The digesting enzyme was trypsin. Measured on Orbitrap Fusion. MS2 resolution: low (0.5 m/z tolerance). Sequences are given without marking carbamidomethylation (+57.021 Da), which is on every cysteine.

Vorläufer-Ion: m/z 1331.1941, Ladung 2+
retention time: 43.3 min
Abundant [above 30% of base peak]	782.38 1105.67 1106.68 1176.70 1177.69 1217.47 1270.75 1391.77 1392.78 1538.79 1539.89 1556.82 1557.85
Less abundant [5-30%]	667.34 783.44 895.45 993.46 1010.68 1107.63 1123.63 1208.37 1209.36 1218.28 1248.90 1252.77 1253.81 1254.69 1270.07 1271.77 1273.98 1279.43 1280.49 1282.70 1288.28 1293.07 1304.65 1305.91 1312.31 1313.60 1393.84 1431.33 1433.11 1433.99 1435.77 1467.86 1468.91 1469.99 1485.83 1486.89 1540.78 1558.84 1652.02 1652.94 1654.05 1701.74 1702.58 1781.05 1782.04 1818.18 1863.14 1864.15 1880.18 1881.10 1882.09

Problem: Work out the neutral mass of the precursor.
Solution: Subtract 1.00728 from the m/z and multiply the result by 2: 2660.374 Da.

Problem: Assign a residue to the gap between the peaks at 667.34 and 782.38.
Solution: Spacing 115.04 -> aspartate (D), residue mass 115.03.

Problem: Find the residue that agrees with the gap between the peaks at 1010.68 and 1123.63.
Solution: gap=112.95; residue=leucine or isoleucine (L/I); residue mass=113.08

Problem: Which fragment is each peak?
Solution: 667.34 y5, 782.38 y6, 895.45 y7, 1105.67 y9, 1176.70 y10, 1304.65 y11, 1391.77 y12, 1538.79 y13, 1652.02 y14, 1781.05 y15, 1217.47 y21 2+, 1273.98 y22 2+, 1010.68 b9, 1123.63 b10, 1270.75 b11, 1485.83 b13, 1556.82 b14, 1880.18 b17, 1208.37 y21-H2O 2+, 993.46 b9-NH3, 1252.77 b11-H2O, 1467.86 b13-H2O, 1863.14 b17-NH3, 783.44 y6 13C, 1106.68 y9 13C, 1177.69 y10 13C, 1271.77 b11 13C, 1392.78 y12 13C, 1486.89 b13 13C, 1539.89 y13 13C, 1557.85 b14 13C, 1652.94 y14 13C, 1782.04 y15 13C, 1864.15 b17-NH3 13C

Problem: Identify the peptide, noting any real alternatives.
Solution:
#1 DLPQLSNLELFSQAPLIDLDTYR (prob. 0.99)